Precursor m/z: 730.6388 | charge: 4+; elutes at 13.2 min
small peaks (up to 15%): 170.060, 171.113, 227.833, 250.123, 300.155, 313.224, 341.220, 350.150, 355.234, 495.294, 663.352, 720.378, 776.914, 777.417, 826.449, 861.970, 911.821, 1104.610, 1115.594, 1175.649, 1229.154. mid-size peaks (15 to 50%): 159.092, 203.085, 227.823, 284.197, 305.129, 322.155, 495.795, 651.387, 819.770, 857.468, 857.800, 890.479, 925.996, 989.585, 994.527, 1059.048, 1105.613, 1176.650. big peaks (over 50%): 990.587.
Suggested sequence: WYIGGLIEHAGAVLAFTNPTINSYRR
Chance of being right: 90%
Elemental formula: C135H203N37O36
Theoretical neutral mass: 2918.5191 Da
Precursor mass error: +2.4 ppm
Backbone bonds with an ion: 12 of 25
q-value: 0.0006
Residues the ladder does not order: G4-L6, A15-R26
Peak identities: {"y(12)++": 720.378, "y(13)++ +L": 776.914, "y(14)++ +V": 826.449, "y(15)++ +A": 861.970, "y(16)++ +G": 890.479, "y(17)++ +A": 925.996, "y(18)++ +H": 994.527, "y(18)+++": 663.352, "y(19)++ +E": 1059.048, "y(20)++ +I": 1115.594, "y(23)++ +GGL": 1229.154, "y(23)+++": 819.770, "y(24)+++ +I": 857.468, "y(25)+++ +Y": 911.821, "b(2) +WY": 350.150, "a(2)": 322.155, "int. IGGL": 341.220, "imm W": 159.092, "y(13)++ isotope": 777.417, "y(24)+++ isotope": 857.800}
Looks chimeric with: GLIADPQLPFFIK (2+), giving b(2) 171.113, b(3) 284.197, b(4) 355.234, y(5) 651.387, y(8) 989.585, y(9) 1104.610, y(10) 1175.649

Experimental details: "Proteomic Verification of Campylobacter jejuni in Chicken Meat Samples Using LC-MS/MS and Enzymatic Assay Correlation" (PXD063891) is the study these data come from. Experimental condition: material: bacterial colonies isolated from retail chicken meat; medium: selective agar, microaerobic, 37 °C; extract: whole-cell lysate, in-gel trypsin digest. Proteins were subjected to digestion with trypsin. Acquisition was done on Orbitrap Exploris 240.